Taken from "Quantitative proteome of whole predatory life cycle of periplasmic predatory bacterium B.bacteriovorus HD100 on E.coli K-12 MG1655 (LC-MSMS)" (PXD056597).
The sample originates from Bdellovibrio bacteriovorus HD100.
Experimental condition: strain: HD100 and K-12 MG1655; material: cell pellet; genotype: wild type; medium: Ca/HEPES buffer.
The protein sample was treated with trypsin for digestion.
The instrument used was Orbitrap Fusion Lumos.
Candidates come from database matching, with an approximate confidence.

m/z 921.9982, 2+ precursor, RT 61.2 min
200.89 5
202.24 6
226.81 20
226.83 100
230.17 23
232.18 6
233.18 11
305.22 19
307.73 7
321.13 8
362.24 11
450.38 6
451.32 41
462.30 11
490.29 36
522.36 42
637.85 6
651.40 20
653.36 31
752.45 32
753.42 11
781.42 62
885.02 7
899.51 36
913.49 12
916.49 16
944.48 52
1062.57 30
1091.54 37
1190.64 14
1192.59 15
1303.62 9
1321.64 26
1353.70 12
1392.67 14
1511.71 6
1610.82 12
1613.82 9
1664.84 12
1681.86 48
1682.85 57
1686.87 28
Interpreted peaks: 451.32 = y1 | 522.36 = y2 | 651.40 = y3 | 752.45 = y4 | 899.51 = y5 | 1062.57 = y6 | 1190.64 = y7 | 1353.70 = y8 | 362.24 = b1 | 490.29 = b2 | 653.36 = b3 | 781.42 = b4 | 944.48 = b5 | 1091.54 = b6 | 1192.59 = b7 | 1321.64 = b8 | 1392.67 = b9 | 1303.62 = b8-H2O | 462.30 = a2 | 753.42 = a4 | 916.49 = a5 | 913.49 = p-NH3^2+ | 305.22 = tag ion
Peptide call: [+304.2071]-GQYQYFTEAK[+304.2071] 99%
Formula: C73[13C]14H129N15[15N]4O24
Theoretical neutral mass: 1841.9809 Da
Mass error: +0.5 ppm
Protein match: ADP-L-glycero-D-manno-heptose-6-epimerase (rfaD, Q6MHK5)
Protein positions: 278-287
Neutral mass: 1841.982 Da
Residues whose order the peaks leave open: none